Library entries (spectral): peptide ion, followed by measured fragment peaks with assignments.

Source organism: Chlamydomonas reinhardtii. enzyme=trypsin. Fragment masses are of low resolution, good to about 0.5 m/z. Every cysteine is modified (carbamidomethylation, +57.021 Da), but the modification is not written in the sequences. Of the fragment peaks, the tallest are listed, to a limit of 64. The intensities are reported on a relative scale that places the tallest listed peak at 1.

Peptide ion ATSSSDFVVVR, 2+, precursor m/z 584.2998
(173.08,0.02) "b2",
(242.17,0.04) "b3-H2O",
(274.13,0.08) "y2",
(311.25,0.02),
(315.25,0.03),
(329.15,0.03) "b4-H2O",
(367.18,0.09),
(373.32,0.16) "y3",
(416.26,0.02) "b5-H2O",
(472.00,0.21),
(480.43,0.10),
(489.48,0.18) "y9-H2O++",
(498.50,0.17) "y9++",
(504.11,0.12),
(530.75,0.04),
(537.06,0.05),
(540.32,0.03),
(548.62,0.03),
(549.27,0.06) "b6",
(553.49,0.05),
(557.49,0.09),
(560.20,0.03),
(562.10,0.03),
(565.62,0.02),
(566.47,1.00),
(567.51,0.03),
(572.36,0.04),
(573.83,0.03),
(575.18,0.52) "prec-H2O++",
(575.89,0.15),
(619.40,0.07) "y5",
(627.35,0.05),
(633.00,0.03),
(637.79,0.04),
(638.48,0.03),
(641.12,0.03),
(660.53,0.02),
(674.70,0.03),
(696.41,0.04) "b7",
(707.76,0.03),
(726.34,0.03),
(734.40,0.10) "y6",
(735.30,0.05) "y6 iso1",
(755.53,0.13),
(756.33,0.02),
(765.47,0.18),
(766.47,0.06),
(768.63,0.03),
(777.39,0.04) "b8-H2O",
(795.35,0.07) "b8",
(821.52,0.09) "y7",
(822.48,0.04) "y7 iso1",
(839.60,0.03),
(840.51,0.02),
(853.48,0.05),
(876.53,0.02) "b9-H2O",
(894.46,0.05) "b9",
(908.54,0.08) "y8",
(909.59,0.03) "y8 iso1",
(942.48,0.03),
(993.59,0.06) "b10",
(994.58,0.03) "b10 iso1",
(995.59,0.27) "y9",
(996.58,0.12) "y9 iso1"
Estimated confidence: 99%